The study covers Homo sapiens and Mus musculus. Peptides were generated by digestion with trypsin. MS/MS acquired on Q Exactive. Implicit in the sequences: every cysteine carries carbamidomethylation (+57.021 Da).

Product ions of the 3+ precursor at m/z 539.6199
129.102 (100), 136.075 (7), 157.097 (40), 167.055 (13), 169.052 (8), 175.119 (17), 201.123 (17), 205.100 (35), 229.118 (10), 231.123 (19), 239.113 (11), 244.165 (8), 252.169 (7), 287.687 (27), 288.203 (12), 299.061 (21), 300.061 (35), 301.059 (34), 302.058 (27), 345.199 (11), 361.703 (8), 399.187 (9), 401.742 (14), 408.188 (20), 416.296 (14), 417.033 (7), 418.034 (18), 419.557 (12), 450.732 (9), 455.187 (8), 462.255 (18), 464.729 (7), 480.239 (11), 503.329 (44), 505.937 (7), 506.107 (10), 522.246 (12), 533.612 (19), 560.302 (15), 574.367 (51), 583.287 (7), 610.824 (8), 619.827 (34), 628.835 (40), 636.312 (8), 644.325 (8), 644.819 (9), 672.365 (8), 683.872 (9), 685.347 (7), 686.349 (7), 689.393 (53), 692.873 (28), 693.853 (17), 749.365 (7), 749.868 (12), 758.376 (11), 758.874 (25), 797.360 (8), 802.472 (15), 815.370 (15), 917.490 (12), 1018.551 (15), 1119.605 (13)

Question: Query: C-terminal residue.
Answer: Arginine, R.

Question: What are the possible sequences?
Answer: TMKHTTDLDASKIR, probability 99%

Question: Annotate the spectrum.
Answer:
ion	m/z
y1	175.12
int. DL-28	201.12
a2	205.10
int. DL	229.12
int. HT	239.11
y4(2+)	252.17
y5(2+)	287.69
y2	288.20
y6(2+)	345.20
b7-18(2+)	399.19
y7(2+)	401.74
b7(2+)	408.19
y3	416.30
y11(3+)	419.56
int. HTTD	455.19
y12(3+)	462.26
b8(2+)	464.73
b4-18	480.24
y4	503.33
y13(3+)	505.94
b9(2+)	522.25
p-18(3+)	533.61
y10(2+)	560.30
y5	574.37
y11-18(2+)	619.83
y11(2+)	628.84
y6-17	672.37
y12-18(2+)	683.87
y6	689.39
y12(2+)	692.87
b7-18	797.36
y7	802.47
b7	815.37
y9	1018.55
y10	1119.61